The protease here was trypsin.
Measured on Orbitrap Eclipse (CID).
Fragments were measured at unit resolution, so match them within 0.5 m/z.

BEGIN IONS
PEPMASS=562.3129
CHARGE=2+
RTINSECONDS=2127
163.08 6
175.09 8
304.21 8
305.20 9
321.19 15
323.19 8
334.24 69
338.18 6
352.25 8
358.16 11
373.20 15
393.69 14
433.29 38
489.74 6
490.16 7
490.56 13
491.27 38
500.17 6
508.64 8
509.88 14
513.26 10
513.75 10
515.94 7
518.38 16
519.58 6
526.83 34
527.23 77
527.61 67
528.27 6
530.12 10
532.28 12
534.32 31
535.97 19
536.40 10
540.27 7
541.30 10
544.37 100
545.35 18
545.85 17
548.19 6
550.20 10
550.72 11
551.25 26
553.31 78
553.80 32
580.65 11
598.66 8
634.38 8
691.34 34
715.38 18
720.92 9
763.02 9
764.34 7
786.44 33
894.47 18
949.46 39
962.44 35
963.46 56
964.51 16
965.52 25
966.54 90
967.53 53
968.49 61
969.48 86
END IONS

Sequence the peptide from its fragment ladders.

Converting the precursor at m/z 562.3129 (2+) to neutral mass gives 1122.611 Da.

Stepping through the y ions from the C-terminus, beginning from water plus a proton (19.018):
y1 175.09: +156.07 = R
y2 338.18: +163.09 = Y
y? 634.38: +296.20 = a gap (residues unknown)
y? 691.34: +56.96 = G
From the last y ion up to MH+: 432.28 = Q with the terminal +304.21

The b ladder begins at 1.007 (a proton) and is read from the N-terminus:
b1 433.29: +432.28 = Q with the terminal +304.21
b2 490.16: +56.87 = G
b4 715.38: +225.22 = a gap that may be P + Q (this step gives no order)
b5 786.44: +71.06 = A
b6 949.46: +163.02 = Y
Going from the last b ion to the whole peptide (MH+ minus water): 156.15 = R

Together the steps give (tmtpro)-QG[225.22]AYR, with each open stretch written as its mass.

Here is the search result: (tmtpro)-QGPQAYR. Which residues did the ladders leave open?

225.22 Da is PQ, whose residues add up to 225.111.
Peptide mass: 1122.611 Da (calculated).

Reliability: 95%
Fragment assignments: 175.09 (y1), 321.19 (y2-NH3), 338.18 (y2), 433.29 (b1), 490.16 (b2), 553.31 (precursor-H2O²⁺), 634.38 (y5), 691.34 (y6), 715.38 (b4), 786.44 (b5), 949.46 (b6)